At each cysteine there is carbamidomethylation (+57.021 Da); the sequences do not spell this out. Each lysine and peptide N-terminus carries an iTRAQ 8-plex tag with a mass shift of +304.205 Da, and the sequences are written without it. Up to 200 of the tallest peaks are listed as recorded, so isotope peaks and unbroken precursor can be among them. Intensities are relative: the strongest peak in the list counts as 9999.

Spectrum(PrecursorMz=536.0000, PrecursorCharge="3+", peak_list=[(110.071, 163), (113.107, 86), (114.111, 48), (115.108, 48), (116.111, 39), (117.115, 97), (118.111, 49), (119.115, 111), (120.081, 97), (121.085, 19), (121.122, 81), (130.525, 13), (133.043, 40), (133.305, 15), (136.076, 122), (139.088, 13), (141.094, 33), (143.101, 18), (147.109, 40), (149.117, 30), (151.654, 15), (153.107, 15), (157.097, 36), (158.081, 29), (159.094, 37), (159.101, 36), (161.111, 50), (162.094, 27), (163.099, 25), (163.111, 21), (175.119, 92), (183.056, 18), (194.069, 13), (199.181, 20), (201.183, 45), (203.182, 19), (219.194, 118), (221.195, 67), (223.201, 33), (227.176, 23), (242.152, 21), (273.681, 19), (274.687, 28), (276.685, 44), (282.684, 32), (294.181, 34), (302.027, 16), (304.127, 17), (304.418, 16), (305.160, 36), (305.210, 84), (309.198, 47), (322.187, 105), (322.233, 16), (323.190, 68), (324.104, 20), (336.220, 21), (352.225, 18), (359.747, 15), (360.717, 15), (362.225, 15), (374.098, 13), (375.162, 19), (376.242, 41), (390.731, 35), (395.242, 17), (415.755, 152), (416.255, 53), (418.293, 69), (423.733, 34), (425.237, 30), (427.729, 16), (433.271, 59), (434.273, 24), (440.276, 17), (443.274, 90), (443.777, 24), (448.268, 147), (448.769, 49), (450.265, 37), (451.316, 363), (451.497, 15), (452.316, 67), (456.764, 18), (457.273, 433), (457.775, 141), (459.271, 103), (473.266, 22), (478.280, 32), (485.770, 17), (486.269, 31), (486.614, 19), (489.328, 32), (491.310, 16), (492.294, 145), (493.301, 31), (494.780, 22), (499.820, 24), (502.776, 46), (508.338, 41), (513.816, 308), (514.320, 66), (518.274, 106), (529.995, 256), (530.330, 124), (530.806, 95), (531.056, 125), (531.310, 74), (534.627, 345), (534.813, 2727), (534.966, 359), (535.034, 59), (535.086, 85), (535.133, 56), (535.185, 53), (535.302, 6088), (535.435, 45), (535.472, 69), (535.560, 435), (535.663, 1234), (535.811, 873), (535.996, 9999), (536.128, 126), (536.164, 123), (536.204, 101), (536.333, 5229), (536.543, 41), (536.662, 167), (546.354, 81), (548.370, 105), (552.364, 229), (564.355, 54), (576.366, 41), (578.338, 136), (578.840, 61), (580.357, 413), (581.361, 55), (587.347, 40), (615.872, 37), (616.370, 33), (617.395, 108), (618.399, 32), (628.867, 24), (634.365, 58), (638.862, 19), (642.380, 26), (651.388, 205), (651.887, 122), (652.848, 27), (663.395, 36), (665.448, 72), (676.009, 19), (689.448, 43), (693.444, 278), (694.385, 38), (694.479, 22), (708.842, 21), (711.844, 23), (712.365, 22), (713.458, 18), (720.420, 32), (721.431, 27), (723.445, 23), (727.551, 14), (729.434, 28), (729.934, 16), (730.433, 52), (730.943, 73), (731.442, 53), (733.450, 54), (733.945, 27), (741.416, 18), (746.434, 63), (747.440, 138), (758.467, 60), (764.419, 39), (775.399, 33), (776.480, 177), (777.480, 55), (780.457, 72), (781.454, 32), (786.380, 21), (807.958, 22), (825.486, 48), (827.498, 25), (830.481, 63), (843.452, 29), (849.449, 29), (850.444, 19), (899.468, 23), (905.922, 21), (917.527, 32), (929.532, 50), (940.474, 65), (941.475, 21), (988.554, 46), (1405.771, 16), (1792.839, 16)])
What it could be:
1) AISLSHLEK (prob. 99%)
Molecular formula: C58[13C]14H124N18[15N]2O20
Monoisotopic mass: 1604.9711 Da
Share of listed intensity explained: 38%
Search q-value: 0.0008
Protein match: Lysine 2,3-aminomutase (PTTT1_LOCUS54020, A0A8J9SGT4)
Species: Phaeodactylum tricornutum
Peak identities:
* 110.071 = immonium H
* 113.107 = reporter
* 114.111 = reporter
* 115.108 = reporter
* 116.111 = reporter
* 117.115 = reporter
* 118.111 = reporter
* 119.115 = reporter
* 121.122 = reporter
* 305.210 = tag ion
* 415.755 = y4^2
* 416.255 = y4^2 M+1
* 448.268 = b6-18^2
* 448.769 = b6-18^2 M+1
* 450.265 = y5-18^2
* 451.316 = y1
* 452.316 = y1 M+1
* 457.273 = b6^2
* 457.775 = b6^2 M+1
* 459.271 = y5^2
* 489.328 = b2
* 513.816 = b7^2
* 514.320 = b7^2 M+1
* 529.995 = precursor-18^3
* 530.330 = precursor-18^3 M+1
* 535.996 = precursor^3
* 548.370 = a3
* 576.366 = b3
* 578.338 = b8^2
* 578.840 = b8^2 M+1
* 580.357 = y2
* 581.361 = y2 M+1
* 615.872 = y8^2
* 616.370 = y8^2 M+1
* 689.448 = b4
* 693.444 = y3
* 758.467 = b5-18
* 776.480 = b5
* 777.480 = b5 M+1
* 917.527 = y5

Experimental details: Organism(s): Phaeodactylum tricornutum. Recorded for this sample: material: cells. Enzyme: trypsin. Run on LTQ Orbitrap Velos.